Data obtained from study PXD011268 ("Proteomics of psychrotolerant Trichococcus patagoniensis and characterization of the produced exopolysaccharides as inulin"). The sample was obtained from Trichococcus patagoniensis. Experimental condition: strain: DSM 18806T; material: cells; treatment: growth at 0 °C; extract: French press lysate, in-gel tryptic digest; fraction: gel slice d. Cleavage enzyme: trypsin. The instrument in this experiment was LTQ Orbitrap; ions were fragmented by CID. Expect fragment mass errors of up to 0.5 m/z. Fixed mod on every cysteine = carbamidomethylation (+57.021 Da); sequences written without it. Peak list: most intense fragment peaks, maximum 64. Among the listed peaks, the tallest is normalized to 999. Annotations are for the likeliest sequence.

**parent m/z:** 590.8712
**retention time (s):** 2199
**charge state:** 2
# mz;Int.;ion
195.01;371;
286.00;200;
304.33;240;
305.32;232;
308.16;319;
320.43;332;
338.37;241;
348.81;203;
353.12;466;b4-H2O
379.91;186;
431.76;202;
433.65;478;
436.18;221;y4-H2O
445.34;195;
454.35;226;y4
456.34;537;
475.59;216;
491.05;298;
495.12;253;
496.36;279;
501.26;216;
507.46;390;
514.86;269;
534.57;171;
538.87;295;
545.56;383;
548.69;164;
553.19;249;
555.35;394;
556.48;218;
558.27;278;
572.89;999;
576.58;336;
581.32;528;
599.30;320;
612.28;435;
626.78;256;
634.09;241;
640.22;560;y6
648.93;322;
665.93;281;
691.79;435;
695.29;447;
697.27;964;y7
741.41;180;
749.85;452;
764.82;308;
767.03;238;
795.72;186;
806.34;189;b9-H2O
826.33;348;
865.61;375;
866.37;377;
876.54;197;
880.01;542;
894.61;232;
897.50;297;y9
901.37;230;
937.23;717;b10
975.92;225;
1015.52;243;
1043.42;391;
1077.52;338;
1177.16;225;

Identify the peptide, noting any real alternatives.
  LGISLGVSPIPK (near certain)

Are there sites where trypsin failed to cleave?
Missed cleavages: none.

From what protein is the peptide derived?
Wyosine [tRNA(Phe)-imidazoG37] synthetase (Radical SAM superfamily) (C8U37_10851, A0A2T5IKY2), residues 16 to 27.

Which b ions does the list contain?
b10.